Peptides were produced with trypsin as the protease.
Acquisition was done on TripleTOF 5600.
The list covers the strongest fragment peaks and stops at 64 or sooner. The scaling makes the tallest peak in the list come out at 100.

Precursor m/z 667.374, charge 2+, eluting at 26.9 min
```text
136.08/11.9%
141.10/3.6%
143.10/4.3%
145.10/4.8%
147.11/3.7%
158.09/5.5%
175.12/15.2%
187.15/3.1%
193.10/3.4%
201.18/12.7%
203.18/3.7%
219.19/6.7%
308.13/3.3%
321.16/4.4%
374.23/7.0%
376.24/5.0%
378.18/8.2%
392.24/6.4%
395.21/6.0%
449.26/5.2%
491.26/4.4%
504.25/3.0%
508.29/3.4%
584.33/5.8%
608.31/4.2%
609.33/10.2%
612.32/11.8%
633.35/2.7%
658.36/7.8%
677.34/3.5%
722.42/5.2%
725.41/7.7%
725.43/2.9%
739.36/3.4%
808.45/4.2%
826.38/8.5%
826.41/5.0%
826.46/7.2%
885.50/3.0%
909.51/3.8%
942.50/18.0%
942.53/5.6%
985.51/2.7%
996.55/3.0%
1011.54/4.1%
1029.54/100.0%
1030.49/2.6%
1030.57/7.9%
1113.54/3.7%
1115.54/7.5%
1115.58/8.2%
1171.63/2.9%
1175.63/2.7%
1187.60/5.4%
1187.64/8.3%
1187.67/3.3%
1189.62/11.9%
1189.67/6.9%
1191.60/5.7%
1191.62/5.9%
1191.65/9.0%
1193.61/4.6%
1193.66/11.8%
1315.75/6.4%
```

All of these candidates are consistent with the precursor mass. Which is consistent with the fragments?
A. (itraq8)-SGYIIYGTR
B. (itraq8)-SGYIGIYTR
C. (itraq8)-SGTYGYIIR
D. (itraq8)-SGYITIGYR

(itraq8)-SGYITIGYR, candidate D.

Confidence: 99%
Fragment assignments: 136.08 = Imm-Y; 158.09 = y1-NH3; 175.12 = y1; 321.16 = y2-NH3; 378.18 = y3-NH3; 392.24 = b1; 395.21 = y3; 449.26 = b2; 491.26 = y4-NH3; 508.29 = y4; 584.33 = a3; 609.33 = y5; 612.32 = b3; 658.36 = prec-H2O^2; 722.42 = y6; 725.41 = b4; 808.45 = b5-H2O; 826.46 = b5; 885.50 = y7; 942.50 = y8; 996.55 = b7